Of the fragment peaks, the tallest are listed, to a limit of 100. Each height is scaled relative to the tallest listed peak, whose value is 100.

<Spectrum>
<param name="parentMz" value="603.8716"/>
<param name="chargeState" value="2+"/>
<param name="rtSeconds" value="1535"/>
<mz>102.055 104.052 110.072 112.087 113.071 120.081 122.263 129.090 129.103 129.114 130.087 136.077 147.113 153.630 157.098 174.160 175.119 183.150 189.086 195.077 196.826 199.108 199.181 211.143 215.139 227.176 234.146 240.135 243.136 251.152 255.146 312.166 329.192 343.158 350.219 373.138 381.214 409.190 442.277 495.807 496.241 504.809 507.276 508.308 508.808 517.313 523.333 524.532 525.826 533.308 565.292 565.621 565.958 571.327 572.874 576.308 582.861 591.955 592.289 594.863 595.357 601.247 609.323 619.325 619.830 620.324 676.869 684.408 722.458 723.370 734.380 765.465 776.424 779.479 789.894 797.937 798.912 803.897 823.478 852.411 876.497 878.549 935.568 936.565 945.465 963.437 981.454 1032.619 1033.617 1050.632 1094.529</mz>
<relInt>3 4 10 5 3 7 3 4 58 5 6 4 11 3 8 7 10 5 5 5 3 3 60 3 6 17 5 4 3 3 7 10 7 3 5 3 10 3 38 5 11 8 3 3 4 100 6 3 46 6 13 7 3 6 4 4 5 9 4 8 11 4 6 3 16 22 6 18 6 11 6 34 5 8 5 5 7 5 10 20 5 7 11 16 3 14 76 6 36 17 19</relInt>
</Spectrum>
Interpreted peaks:
- 175.119: y1 +R
- 329.192: y3 +GP
- 442.277: y4 +L
- 571.327: y5 +E
- 684.408: y6 +I
- 1050.632: y9 +PLR
- 525.826: y9++
- 157.098: b2 +GV
- 523.333: b5 +PLR
- 765.465: b7 +IE
- 878.549: b8 +L
- 935.568: b9 +G
- 1032.619: b10 +P
- 255.146: y2-NH3
- 312.166: y3-NH3
- 823.478: y7-NH3
- 936.565: y8-NH3
- 1033.617: y9-NH3
- 517.313: y9-NH3++
- 129.103: a2
- 594.863: prec-H2O++
- 595.357: prec-NH3++
- 183.150: int(PL-CO)
- 211.143: int(PL)
- 215.139: int(IE-CO)
- 243.136: int(IE)
- 722.458: int(PLRIEL)
- 102.055: imm(E)
- 112.087: imm(R-NH3)
- 129.114: imm(R)
Top hit: GVPLRIELGPR
Confidence in the match: very high, 99%
Calculated mass: 1205.7244 Da
Bonds covered: 7 of 10
Likely co-fragmented peptide: IIEENLDFSK, 2+, precursor 604.32. Ions: y1 147.113, b2 227.176, y2 234.146, y3 381.214, y4 496.241, y5 609.323, y6 723.370, y7 852.411, y8 981.454

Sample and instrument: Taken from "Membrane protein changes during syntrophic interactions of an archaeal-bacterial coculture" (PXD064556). Organisms in this study: Nitratidesulfovibrio vulgaris str. Hildenborough and Methanococcus maripaludis S2. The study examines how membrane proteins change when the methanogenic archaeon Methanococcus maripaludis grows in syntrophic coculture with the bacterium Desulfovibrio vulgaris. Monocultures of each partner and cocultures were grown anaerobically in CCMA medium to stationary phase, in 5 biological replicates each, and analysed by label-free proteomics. Recorded for this sample: treatment: monoculture; material: whole cells; medium: CCMA medium, anaerobic, 37 °C; time: stationary phase. The enzyme used for digestion was trypsin. The spectra come from Orbitrap Exploris 480, and fragmentation was by HCD.